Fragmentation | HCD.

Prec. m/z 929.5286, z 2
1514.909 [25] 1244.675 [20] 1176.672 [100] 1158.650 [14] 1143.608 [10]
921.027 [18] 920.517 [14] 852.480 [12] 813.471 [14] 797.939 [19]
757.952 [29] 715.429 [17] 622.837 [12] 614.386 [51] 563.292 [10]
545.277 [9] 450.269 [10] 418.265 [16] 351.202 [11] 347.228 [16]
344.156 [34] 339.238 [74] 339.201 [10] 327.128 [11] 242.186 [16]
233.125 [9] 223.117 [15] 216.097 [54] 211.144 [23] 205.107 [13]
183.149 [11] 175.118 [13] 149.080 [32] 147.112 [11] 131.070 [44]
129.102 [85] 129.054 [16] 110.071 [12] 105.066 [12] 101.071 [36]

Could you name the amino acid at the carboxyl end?
Lysine, symbol K.

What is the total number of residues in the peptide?
Peptide length = 17 residues.

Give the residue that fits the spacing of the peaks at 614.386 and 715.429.
Gap: 101.043 | Match: threonine (T) | Residue mass: 101.048

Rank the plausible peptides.
SQQPLKPQVHTPVATVK (99%)

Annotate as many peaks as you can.
101.07 (Q immonium) | 110.07 (H immonium) | 129.10 (y1-H2O) | 147.11 (y1) | 183.15 (int(PL-CO)) | 211.14 (int(PL)) | 216.10 (b2) | 242.19 (int(LK)) | 327.13 (b3-NH3) | 339.20 (int(QPL)) | 339.24 (int(PLK)) | 344.16 (b3) | 347.23 (y3) | 418.27 (y4) | 563.29 (int(PQVHT)) | 614.39 (y6) | 622.84 (b11++) | 715.43 (y7) | 757.95 (y14++) | 797.94 (b15-H2O++) | 813.47 (y15-NH3++) | 852.48 (y8) | 920.52 (prec-H2O++) | 1143.61 (b10) | 1158.65 (y11-H2O) | 1176.67 (y11) | 1244.68 (b11) | 1514.91 (y14)

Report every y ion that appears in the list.
y1, y3, y4, y6, y7, y8, y11 and y14.

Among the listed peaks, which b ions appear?
b2, b3, b10 and b11.

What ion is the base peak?
The peak at m/z 1176.672 is assigned to y11, which represents the last 11 residues (PQVHTPVATVK), charge 1+.